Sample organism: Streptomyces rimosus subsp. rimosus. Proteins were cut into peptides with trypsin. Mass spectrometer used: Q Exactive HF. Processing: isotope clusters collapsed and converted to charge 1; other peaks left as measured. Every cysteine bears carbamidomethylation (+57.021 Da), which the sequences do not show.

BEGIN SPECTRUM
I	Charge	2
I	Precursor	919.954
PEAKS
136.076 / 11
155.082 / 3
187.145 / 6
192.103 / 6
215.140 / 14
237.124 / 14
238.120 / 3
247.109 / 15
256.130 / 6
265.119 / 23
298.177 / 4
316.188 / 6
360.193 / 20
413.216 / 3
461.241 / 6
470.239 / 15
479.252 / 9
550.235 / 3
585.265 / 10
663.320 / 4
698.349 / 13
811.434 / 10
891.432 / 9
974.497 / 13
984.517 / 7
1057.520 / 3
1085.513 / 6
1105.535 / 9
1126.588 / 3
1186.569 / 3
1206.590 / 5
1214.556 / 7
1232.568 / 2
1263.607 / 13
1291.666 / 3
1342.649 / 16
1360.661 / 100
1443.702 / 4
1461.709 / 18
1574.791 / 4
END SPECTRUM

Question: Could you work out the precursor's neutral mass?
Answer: Multiplying (m/z − 1.00728) by 2 gives a neutral mass of 1837.893 Da.

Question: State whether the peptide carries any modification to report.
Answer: Nope.

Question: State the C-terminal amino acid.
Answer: K, that is, lysine.

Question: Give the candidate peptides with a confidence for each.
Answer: YTITPGTMYLLDGHEK
Confidence: 99%

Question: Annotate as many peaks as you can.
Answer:
y3+: 413.216
y4+: 470.239
y5+: 585.265
y6+: 698.349
y7+: 811.434
y8+: 974.497
y9+: 1105.535
y10+: 1206.590
y11+: 1263.607
y12+: 1360.661
y13+: 1461.709
y14+: 1574.791
b2+: 265.119
b4+: 479.252
y12-H2O+: 1342.649
y13-H2O+: 1443.702
b2-H2O+: 247.109
b3-H2O+: 360.193
b4-H2O+: 461.241
a2+: 237.124
int. PG: 155.082
int. TI-CO: 187.145
int. TI: 215.140
int. TPG-H2O: 238.120
int. TPG: 256.130
int. TIT-H2O: 298.177
int. TIT: 316.188
int. PGTMY: 550.235
int. PGTMYL: 663.320
imm Y: 136.076

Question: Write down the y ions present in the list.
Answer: y3, y4, y5, y6, y7, y8, y9, y10, y11, y12, y13 and y14.

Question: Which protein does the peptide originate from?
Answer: L-ectoine synthase (ectC, A0ABY3ZAE7), residues 79 to 94.

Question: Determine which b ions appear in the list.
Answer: b2 and b4.